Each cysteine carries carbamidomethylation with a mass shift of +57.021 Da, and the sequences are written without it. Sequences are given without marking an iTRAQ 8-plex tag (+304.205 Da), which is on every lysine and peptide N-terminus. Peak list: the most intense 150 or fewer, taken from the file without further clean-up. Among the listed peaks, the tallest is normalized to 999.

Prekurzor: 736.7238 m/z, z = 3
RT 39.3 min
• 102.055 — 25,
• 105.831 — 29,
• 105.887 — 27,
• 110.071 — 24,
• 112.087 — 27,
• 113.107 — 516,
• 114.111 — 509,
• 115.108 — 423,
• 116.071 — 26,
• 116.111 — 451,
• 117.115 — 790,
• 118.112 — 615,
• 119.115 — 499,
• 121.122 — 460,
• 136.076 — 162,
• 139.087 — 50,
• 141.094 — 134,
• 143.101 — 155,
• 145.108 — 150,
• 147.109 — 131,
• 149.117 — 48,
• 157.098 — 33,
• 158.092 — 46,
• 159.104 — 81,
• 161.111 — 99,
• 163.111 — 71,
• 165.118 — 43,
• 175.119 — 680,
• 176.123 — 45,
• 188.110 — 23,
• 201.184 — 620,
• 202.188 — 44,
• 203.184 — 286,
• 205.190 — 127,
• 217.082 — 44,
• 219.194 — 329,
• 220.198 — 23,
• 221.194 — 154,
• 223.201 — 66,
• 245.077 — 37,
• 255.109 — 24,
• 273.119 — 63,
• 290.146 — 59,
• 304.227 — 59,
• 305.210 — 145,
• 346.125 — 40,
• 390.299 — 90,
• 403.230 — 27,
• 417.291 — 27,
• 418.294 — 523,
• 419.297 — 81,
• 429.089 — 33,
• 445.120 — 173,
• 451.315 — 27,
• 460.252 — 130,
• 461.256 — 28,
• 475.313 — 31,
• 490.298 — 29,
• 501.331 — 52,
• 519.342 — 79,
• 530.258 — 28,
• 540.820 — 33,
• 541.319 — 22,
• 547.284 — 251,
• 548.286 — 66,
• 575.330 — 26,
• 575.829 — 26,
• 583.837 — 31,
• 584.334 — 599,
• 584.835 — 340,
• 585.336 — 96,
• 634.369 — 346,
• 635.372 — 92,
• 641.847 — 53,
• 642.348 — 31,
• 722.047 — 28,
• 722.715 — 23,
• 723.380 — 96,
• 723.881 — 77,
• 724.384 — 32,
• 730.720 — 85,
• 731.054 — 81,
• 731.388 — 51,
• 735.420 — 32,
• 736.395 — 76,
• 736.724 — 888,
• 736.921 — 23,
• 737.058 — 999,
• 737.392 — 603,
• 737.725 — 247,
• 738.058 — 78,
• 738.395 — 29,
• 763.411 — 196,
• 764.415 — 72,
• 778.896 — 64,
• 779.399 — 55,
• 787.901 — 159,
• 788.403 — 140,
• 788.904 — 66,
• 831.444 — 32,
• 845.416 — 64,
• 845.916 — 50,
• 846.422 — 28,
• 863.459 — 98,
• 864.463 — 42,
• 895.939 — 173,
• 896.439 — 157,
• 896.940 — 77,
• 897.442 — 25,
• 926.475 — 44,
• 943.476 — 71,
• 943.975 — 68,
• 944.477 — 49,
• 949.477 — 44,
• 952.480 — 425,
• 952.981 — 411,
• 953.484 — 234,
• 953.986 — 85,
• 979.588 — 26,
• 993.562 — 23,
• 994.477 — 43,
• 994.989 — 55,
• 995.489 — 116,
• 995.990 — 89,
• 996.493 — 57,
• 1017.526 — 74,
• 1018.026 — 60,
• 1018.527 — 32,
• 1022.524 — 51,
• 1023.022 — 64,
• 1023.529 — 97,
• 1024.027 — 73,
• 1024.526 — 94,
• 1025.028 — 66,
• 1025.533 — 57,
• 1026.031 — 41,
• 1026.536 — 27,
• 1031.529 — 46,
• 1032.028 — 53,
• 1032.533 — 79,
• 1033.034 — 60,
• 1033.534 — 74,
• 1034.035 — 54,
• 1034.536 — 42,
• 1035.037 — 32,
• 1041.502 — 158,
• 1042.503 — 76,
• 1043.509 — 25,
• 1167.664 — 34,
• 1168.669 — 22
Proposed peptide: LTDEYDSTKSGLDR (99%)
Chemical formula: C80[13C]14H154N24[15N]2O34 | Calculated mass: 2207.1531 Da | Mass error: -1.6 ppm | Matched intensity: 68% | Cleavages seen: 13 of 13 | Protein: Secretogranin-3 (Scg3, P47868) | Protein positions: 119-132 | Residues whose order the peaks leave open: none
Peak annotations:
175.119	y1
290.146	y2
403.230	y3
460.252	y4
547.284	y5
979.588	y6
490.298	y6(2+)
540.820	y7(2+)
1167.664	y8
584.334	y8(2+)
641.847	y9(2+)
723.380	y10(2+)
787.901	y11(2+)
845.416	y12(2+)
895.939	y13(2+)
418.294	b1
519.342	b2
634.369	b3
763.411	b4
926.475	b5
1041.502	b6
831.444	b9(2+)
1017.526	b13(2+)
158.092	y1-17
273.119	y2-17
530.258	y5-17
575.330	y8-18(2+)
778.896	y11-18(2+)
501.331	b2-18
390.299	a1
735.420	a4
730.720	p-18(3+)
736.724	p(3+)
217.082	int(TD)
245.077	int(DE)
346.125	int(TDE)
102.055	Imm-E
112.087	Imm-R-17
136.076	Imm-Y
305.210	tag ion
113.107	tag reporter
114.111	tag reporter
115.108	tag reporter
116.111	tag reporter
117.115	tag reporter
118.112	tag reporter
119.115	tag reporter
121.122	tag reporter
176.123	y1 M+1
419.297	b1 M+1
461.256	y4 M+1
541.319	y7(2+) M+1
548.286	y5 M+1
575.829	y8-18(2+) M+1
584.835	y8(2+) M+1
585.336	y8(2+) M+2
635.372	b3 M+1
642.348	y9(2+) M+1
723.881	y10(2+) M+1
724.384	y10(2+) M+2
731.054	p-18(3+) M+1
731.388	p-18(3+) M+2
737.058	p(3+) M+1
737.392	p(3+) M+2
737.725	p(3+) M+3
764.415	b4 M+1
779.399	y11-18(2+) M+1
788.403	y11(2+) M+1
788.904	y11(2+) M+2
845.916	y12(2+) M+1
846.422	y12(2+) M+2
896.439	y13(2+) M+1
896.940	y13(2+) M+2
897.442	y13(2+) M+3
1018.026	b13(2+) M+1
1018.527	b13(2+) M+2
1042.503	b6 M+1
1043.509	b6 M+2
1168.669	y8 M+1

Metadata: The sample originates from Rattus rattus. Recorded for this sample: material: INS-1E insulinoma cells; strain: INS-1E. Proteins were proteolysed with trypsin. The measurements used LTQ Orbitrap Velos as the mass spectrometer and HCD for fragmentation.